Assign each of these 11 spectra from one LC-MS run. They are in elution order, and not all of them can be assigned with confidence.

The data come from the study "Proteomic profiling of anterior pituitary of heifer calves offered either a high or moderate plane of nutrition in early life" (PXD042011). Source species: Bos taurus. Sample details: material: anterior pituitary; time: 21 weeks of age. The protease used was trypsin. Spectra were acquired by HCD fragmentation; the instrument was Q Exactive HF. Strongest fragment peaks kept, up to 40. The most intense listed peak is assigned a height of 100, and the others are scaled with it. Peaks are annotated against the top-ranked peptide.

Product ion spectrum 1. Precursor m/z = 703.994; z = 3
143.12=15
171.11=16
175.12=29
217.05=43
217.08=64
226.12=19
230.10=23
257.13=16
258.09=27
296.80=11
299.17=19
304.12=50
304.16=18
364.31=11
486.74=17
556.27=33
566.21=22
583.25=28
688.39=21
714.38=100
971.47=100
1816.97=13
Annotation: 175.12 y1 +R, 304.16 y2 +E, 714.38 y6, 971.47 y8 +PC[+57.0215], 171.11 b2 +AV, 299.17 b3 +Q, 556.27 b5 +QE, 143.12 a2, 226.12 internal PQ, 230.10 internal PC[+57.0215]-CO, 258.09 internal PC[+57.0215], 583.25 internal PQNGGE
Proposed peptides: {"AVQQEPQNGGEPC[+57.0215]PALEER as its M+1 isotope": "90%"}
Monoisotopic mass: 2107.9593 Da
Measured neutral mass: 2108.960 Da (M+1 peak)

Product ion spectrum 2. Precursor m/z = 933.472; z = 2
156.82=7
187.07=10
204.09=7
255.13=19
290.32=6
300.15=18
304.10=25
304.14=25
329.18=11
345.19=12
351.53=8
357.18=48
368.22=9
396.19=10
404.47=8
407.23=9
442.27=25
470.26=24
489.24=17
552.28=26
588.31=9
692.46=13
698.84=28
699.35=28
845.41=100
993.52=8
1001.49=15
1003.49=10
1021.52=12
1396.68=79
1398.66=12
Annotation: 345.19 y3 +P[+15.9949]GR, 489.24 y5 +GS, 588.31 y6 +V, 845.41 y9 +P[+15.9949]GS, 1001.49 y11 +GV, 1396.68 y15, 698.84 y15 2+, 187.07 b2 +GE, 300.15 b3 +I, 357.18 b4 +G, 470.26 b5 +L, 1021.52 b11, 329.18 a4, 442.27 a5, 396.19 internal P[+15.9949]GPQ, 552.28 internal P[+15.9949]GPQGV, 699.35 y15 2+ isotope
Proposed peptides: {"GEIGLP[+15.9949]GPQGVP[+15.9949]GSVGSP[+15.9949]GR": "35%"}
Measured neutral mass: 1864.929 Da

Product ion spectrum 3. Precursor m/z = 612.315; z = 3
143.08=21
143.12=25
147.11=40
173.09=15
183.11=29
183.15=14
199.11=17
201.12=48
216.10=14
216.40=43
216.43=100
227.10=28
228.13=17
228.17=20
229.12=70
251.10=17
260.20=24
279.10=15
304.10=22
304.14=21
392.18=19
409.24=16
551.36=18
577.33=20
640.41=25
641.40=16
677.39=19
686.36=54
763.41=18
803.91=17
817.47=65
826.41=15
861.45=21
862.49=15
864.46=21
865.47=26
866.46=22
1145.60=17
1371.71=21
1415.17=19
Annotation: 147.11 y1 +K, 260.20 y2 +L, 577.33 y5 +PGY, 1145.60 y9, 1371.71 y11 +PE, 686.36 y11 2+, 229.12 b2 +ID, 392.18 b3 +Y, 201.12 a2
Proposed peptides: {"IDYAPEFHQRPGYLK as its M+1 isotope": "99%"}
Monoisotopic mass: 1832.9210 Da
Measured neutral mass: 1833.923 Da (M+1 peak)

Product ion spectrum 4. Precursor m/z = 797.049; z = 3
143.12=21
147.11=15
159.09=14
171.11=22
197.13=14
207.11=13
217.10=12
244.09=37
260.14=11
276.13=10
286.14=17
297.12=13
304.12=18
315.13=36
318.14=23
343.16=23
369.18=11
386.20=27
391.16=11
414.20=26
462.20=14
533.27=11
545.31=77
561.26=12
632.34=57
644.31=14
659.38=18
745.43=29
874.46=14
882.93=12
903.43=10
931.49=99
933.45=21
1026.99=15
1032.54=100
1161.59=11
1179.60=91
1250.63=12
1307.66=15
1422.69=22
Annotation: 147.11 y1 +K, 659.38 y6, 882.93 y15 2+, 933.45 y16 2+ +T, 217.10 b2-H2O, 318.14 b3-H2O, 207.11 a2, 159.09 imm. W
Proposed peptides: {"FSTWTNSEFRDLEDGGLERK as its M+2 isotope": "60%"}
Measured neutral mass: 2388.125 Da (M+2 peak)

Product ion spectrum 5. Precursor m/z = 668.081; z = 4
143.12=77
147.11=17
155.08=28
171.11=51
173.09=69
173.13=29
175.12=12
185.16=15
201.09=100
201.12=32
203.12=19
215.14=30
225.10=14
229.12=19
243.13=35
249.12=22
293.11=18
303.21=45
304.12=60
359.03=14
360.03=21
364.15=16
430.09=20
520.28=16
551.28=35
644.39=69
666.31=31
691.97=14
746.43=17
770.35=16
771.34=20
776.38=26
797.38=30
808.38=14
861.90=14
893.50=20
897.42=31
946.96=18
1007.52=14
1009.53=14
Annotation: 147.11 y1 +K, 551.28 y5, 666.31 y6 +D, 797.38 y15 2+, 861.90 y16 2+ +E, 897.42 y17 2+ +A, 946.96 y18 2+ +V, 201.09 b2 +AE, 776.38 b7, 173.09 a2
Proposed peptides: {"AELEYGLVAEAEAEAAEKKDSGPYK as its M+1 isotope": "90%"}
Monoisotopic mass: 2667.2916 Da
Measured neutral mass: 2668.295 Da (M+1 peak)

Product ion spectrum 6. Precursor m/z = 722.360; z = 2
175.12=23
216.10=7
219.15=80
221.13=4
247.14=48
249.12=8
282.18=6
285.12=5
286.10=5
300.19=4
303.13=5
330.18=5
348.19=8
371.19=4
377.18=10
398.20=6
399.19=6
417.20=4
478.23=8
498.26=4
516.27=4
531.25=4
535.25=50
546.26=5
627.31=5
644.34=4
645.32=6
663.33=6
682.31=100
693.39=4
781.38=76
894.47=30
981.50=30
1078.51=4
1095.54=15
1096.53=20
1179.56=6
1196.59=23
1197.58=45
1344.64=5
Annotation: 175.12 y1 +R, 377.18 y3 +SD, 478.23 y4 +T, 535.25 y5 +G, 682.31 y6 +F, 781.38 y7 +V, 894.47 y8 +L, 981.50 y9 +S, 1096.53 y10 +N[+0.9840], 1197.58 y11 +T, 1344.64 y12 +F, 247.14 b2 +VF, 348.19 b3 +T, 663.33 b6 +N[+0.9840]SL, 1078.51 y10-H2O, 1179.56 y11-H2O, 330.18 b3-H2O, 645.32 b6-H2O, 219.15 a2, 221.13 internal FT-CO, 249.12 internal FT, 282.18 internal SLV-H2O, 300.19 internal SLV, 417.20 internal TN[+0.9840]SL
Proposed peptides: {"VFTN[+0.9840]SLVFGTSDR": "99%"}
Monoisotopic mass: 1442.7042 Da
Measured neutral mass: 1442.705 Da

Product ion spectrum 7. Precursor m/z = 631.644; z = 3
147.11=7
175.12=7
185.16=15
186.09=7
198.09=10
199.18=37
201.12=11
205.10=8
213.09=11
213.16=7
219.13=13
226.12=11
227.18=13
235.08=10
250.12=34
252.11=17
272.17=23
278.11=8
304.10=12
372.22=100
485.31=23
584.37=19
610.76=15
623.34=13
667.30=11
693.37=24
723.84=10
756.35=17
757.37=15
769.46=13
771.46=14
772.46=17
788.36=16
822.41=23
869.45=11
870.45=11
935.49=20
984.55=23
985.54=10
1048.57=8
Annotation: 219.13 y2 +LS, 252.11 b2 +NH, 610.76 b10 2+, 667.30 b11 2+ +I, 723.84 b12 2+ +I, 788.36 b13 2+ +E, 201.12 y2-H2O, 235.08 b2-NH3
Proposed peptides: {"NHNEEVVTHC[+57.0215]IIEVLS": "90%"}
Monoisotopic mass: 1891.9098 Da
Measured neutral mass: 1891.910 Da
Specificity: one end was not made by the enzyme

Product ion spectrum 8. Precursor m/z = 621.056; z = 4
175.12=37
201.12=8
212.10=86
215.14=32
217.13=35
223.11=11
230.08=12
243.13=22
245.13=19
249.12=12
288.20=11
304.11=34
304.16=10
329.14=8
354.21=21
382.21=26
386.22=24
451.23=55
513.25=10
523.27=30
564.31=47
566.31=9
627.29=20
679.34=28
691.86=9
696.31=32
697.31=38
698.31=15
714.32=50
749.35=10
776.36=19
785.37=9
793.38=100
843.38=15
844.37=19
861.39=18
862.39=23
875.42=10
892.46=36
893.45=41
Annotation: 175.12 y1 +R, 386.22 y3 +PN, 523.27 y4 +H, 785.37 y6 +FD, 243.13 b2 +IE, 627.29 y11-NH3 2+, 215.14 a2
Proposed peptides: {"IEPFTTFFLNANDGKFDHPNR as its M+1 isotope": "85%"}
Monoisotopic mass: 2479.1921 Da
Measured neutral mass: 2480.195 Da (M+1 peak)

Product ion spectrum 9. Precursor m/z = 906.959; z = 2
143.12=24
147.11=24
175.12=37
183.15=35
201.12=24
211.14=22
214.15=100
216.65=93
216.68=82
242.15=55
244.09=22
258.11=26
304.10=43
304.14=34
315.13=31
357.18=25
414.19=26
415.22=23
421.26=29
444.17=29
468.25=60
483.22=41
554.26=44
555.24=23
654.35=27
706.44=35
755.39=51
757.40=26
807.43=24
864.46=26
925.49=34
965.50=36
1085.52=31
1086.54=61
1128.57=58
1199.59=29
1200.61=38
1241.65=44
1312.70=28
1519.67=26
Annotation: 175.12 y1 +R, 421.26 y3 +FV, 807.43 y7, 864.46 y8 +G, 965.50 y9 +T, 1128.57 y10 +Y, 1241.65 y11 +L, 1312.70 y12 +A, 242.15 b2 +[+57.0215]-AL, 357.18 b3 +D, 414.19 b4 +G, 483.22 b5-H2O, 554.26 b6-H2O, 214.15 a2
Proposed peptides: {"[+57.0215]-ALDGSALYTGSALDFVR": "65%"}
Measured neutral mass: 1811.903 Da

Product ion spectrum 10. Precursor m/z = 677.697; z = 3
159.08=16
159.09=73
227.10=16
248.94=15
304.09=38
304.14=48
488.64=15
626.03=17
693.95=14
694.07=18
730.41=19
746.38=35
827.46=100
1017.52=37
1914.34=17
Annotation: 730.41 y6, 827.46 y7 +P, 746.38 b6, 1017.52 b9 +ISA, 159.08 internal SA, 227.10 internal PE, 159.09 imm. W
Proposed peptides: {"YRESPLISAWPEELIAR as its M+1 isotope": "90%"}
Monoisotopic mass: 2029.0633 Da
Measured neutral mass: 2030.069 Da (M+1 peak)

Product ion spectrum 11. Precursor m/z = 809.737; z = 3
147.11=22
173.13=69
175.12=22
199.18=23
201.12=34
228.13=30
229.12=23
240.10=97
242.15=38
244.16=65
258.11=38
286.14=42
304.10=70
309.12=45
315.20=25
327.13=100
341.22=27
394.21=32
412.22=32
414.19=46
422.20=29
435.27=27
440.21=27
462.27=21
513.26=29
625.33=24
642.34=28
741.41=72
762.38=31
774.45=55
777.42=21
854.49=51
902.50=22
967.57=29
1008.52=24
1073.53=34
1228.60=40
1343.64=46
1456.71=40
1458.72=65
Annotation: 147.11 y1 +K, 244.16 y2 +P, 315.20 y3 +A, 462.27 y4 +F, 625.33 y5 +Y, 762.38 y6 +H, 1008.52 y8 +FV, 1228.60 y10 +GY, 1343.64 y11 +D, 1456.71 y12 +L, 258.11 b2 +EQ, 240.10 b2-H2O, 327.13 b3-H2O, 440.21 b4-H2O, 286.14 internal IGD, 341.22 internal IQV
Proposed peptides: {"EQSIGDIQVLDGYFVHYFAPK as its M+1 isotope": "95%", "EQSIGDIQ[+0.9840]VLDGYFVHYFAPK": "5%"}
Either deamidation, or the instrument picked a heavier isotope.
Monoisotopic mass: 2425.1954 Da
Measured neutral mass: 2426.189 Da (M+1 peak)